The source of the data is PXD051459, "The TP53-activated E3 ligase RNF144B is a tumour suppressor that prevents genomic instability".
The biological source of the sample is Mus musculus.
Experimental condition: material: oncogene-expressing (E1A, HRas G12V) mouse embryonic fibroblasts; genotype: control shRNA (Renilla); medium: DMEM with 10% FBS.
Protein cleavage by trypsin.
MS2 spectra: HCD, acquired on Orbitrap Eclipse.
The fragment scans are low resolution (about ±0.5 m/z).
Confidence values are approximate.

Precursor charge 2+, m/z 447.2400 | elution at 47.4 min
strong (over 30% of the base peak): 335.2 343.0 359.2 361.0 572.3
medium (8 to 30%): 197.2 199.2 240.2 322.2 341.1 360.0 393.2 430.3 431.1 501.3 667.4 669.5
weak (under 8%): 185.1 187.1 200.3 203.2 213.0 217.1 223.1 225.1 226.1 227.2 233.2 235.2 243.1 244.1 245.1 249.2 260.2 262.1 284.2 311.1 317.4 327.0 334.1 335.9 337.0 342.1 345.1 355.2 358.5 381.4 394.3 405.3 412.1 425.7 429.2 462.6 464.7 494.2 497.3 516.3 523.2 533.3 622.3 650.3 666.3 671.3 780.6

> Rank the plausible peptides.
1. (pyro)-QLPAAAPDK (0.99)

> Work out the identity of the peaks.
| m/z | ion |
|---|---|
| 197.2 | a2 |
| 225.1 | b2 |
| 244.1 | y2-H2O |
| 245.1 | y2-NH3 |
| 262.1 | y2 |
| 322.2 | b3 |
| 335.2 | y7++ |
| 359.2 | y3 |
| 360.0 | y3 13C |
| 393.2 | b4 |
| 394.3 | b4 13C |
| 430.3 | y4 |
| 431.1 | y4 13C |
| 501.3 | y5 |
| 572.3 | y6 |
| 669.5 | y7 |

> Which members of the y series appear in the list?
y2, y3, y4, y5, y6 and y7.

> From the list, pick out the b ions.
b2, b3 and b4.

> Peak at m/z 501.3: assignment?
The identity of the m/z 501.3 peak is y5: the last 5 residues (AAPDK), charge 1+.